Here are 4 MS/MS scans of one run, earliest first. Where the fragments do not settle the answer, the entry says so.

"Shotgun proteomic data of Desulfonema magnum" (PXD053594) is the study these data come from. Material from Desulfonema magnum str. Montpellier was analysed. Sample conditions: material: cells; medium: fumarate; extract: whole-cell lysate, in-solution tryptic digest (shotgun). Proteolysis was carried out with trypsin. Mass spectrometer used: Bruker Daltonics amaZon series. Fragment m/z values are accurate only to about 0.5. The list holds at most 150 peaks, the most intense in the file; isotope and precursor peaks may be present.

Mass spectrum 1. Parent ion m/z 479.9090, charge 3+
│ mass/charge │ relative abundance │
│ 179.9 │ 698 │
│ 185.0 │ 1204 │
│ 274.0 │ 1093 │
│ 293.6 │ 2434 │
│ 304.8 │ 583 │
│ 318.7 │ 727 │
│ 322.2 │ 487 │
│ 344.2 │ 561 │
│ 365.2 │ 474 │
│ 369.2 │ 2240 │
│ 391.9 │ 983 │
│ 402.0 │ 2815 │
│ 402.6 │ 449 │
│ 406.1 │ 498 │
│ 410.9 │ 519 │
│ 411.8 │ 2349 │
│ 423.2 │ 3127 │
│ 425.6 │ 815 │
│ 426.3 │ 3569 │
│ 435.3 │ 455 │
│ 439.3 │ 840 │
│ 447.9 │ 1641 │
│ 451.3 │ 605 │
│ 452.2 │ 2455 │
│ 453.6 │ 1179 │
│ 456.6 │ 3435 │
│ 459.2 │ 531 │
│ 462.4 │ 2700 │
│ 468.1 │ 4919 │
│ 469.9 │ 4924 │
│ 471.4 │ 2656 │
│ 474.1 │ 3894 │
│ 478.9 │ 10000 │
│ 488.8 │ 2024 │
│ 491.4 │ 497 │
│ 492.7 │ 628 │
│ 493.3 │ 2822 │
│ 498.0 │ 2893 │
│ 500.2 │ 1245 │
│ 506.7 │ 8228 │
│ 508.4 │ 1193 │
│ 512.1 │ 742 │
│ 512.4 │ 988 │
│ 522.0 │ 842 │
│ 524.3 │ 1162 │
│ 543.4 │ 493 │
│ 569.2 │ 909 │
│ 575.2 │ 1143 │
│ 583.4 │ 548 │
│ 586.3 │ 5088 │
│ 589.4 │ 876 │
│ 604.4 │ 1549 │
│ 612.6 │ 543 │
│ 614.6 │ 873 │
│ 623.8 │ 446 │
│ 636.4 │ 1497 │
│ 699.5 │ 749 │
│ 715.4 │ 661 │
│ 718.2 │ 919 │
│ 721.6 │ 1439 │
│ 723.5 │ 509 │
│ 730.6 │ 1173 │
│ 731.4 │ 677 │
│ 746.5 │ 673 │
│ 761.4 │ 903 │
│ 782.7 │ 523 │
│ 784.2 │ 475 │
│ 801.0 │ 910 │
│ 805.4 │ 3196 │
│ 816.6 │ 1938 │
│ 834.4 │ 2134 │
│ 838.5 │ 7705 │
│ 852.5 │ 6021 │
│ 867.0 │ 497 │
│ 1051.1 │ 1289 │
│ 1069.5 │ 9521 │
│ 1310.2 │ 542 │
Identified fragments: y3 +PPR 369.2, y4 +G 426.3, y5 +C(cam) 586.3, y5^2+ 293.6, y6 +E 715.4, y7^2+ +S 402.0, y8^2+ +T 452.2, y13^3+ 456.6, b7 636.4, b7^2+ 318.7, b8 +S 723.5, b9 +E 852.5, b10^2+ +C(cam) 506.7, b11 +G 1069.5, y5-NH3 569.2, b10-H2O^2+ 498.0, prec-H2O^3+ 474.1
Peptide candidates:
1. AGHLGVTSEC(cam)GPPR, probability 99%
Modifications: carbamidomethylation on C10; Chemical formula: C59H96N20O20S

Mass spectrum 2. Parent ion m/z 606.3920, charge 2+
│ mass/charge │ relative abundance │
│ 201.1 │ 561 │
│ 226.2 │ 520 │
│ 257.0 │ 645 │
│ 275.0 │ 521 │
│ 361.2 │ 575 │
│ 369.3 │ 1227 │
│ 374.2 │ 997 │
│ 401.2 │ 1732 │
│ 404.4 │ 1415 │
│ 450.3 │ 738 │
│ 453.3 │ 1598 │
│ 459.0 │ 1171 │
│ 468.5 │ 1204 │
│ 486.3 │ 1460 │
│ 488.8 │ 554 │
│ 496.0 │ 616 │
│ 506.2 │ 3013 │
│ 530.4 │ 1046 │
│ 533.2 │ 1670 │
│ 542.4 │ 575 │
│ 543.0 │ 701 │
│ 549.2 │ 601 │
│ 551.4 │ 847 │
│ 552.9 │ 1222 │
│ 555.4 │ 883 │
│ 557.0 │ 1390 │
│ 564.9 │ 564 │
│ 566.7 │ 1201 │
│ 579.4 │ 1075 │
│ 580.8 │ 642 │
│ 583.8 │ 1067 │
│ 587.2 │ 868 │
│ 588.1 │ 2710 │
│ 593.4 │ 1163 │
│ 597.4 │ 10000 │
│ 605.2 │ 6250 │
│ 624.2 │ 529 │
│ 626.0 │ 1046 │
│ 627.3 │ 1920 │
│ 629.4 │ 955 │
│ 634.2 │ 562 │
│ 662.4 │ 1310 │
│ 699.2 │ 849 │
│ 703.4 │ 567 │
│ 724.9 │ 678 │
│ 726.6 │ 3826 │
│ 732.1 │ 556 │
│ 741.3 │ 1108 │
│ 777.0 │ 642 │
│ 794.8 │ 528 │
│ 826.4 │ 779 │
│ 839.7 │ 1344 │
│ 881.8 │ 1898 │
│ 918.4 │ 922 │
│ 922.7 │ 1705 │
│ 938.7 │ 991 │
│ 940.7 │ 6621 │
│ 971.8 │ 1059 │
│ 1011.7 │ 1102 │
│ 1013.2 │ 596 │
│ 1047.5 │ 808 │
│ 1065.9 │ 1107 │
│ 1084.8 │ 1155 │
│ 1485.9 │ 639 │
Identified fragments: y2 +QK 275.0, y3 +V 374.2, y5 +RP 627.3, y6 +V 726.6, y7 +L 839.7, y8 +T 940.7, y9 +A 1011.7, y9^2+ 506.2, y10^2+ +T 557.0, b2 +VT 201.1, b5 +ATL 486.3, b7 +VR 741.3, b10 +PVQ 1065.9, y4-H2O 453.3, y8-H2O 922.7, prec-H2O^2+ 597.4
Peptide candidates:
1. VTATLVRPVQK, probability 99%
Modifications: none; Chemical formula: C54H98N16O15

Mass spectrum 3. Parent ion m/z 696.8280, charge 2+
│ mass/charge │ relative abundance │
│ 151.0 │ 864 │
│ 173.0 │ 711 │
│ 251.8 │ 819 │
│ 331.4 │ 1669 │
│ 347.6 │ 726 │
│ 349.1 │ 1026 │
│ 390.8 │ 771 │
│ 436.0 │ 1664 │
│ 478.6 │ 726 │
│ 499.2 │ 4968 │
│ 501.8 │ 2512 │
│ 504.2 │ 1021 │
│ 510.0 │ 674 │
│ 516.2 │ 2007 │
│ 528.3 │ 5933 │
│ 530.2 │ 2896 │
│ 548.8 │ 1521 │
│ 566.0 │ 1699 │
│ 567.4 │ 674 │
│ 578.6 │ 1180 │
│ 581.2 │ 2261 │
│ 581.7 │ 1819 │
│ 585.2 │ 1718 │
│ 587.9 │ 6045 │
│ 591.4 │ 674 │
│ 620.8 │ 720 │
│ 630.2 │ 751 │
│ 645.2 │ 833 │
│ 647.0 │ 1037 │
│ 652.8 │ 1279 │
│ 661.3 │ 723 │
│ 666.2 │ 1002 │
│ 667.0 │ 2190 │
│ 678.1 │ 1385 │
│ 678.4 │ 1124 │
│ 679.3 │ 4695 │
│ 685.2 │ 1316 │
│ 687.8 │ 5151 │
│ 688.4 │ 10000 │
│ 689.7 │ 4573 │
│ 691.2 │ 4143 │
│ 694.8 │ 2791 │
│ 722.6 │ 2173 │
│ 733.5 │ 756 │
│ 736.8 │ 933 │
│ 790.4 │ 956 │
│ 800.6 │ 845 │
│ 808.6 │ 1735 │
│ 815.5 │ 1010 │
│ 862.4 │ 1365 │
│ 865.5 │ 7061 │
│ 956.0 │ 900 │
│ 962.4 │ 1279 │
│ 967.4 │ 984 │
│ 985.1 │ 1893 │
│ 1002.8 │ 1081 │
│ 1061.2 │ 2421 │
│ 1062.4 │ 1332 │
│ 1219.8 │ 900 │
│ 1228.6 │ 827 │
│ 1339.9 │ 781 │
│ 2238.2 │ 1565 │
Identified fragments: y3 +GVR 331.4, y6 +YSL 694.8, y6^2+ 347.6, y7 +N 808.6, y8 +G 865.5, y9 +H 1002.8, y9^2+ 501.8, y11^2+ +DG 587.9, y12^2+ +F 661.3, b5 528.3, b6 +G 585.2, b8 +NY 862.4, y7-H2O 790.4, b6-H2O 567.4, prec-H2O^2+ 687.8
Peptide candidates:
1. AFDGHGNYSLGVR, probability 99%
Modifications: none; Chemical formula: C61H89N19O19

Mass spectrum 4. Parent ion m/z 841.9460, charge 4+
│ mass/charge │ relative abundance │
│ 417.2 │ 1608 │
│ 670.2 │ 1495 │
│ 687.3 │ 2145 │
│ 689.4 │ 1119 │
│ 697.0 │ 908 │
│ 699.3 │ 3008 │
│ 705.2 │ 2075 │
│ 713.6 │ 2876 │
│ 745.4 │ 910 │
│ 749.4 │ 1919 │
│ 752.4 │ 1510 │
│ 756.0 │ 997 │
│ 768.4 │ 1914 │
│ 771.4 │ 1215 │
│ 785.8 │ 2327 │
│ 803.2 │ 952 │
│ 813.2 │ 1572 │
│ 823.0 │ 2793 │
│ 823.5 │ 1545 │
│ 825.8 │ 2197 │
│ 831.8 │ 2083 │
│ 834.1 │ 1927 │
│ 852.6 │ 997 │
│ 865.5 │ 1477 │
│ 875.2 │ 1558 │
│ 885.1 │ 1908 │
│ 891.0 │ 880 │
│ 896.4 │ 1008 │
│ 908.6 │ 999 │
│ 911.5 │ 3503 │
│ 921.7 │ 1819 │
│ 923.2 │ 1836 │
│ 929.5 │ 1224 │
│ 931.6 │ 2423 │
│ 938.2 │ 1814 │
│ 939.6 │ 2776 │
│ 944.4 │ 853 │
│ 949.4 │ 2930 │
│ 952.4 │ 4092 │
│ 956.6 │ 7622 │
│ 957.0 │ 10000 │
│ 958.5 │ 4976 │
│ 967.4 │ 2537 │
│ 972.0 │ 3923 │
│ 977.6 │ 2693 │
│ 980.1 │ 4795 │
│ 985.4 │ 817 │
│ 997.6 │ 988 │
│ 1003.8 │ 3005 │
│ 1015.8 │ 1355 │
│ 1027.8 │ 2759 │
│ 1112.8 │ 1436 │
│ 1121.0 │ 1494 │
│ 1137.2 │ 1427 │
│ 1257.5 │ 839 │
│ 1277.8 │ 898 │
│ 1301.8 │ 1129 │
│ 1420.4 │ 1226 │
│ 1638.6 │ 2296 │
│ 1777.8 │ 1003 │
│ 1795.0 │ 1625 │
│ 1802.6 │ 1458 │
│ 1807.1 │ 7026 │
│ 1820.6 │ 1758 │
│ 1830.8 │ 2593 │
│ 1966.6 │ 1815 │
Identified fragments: no assignments
Peptide candidates: unidentified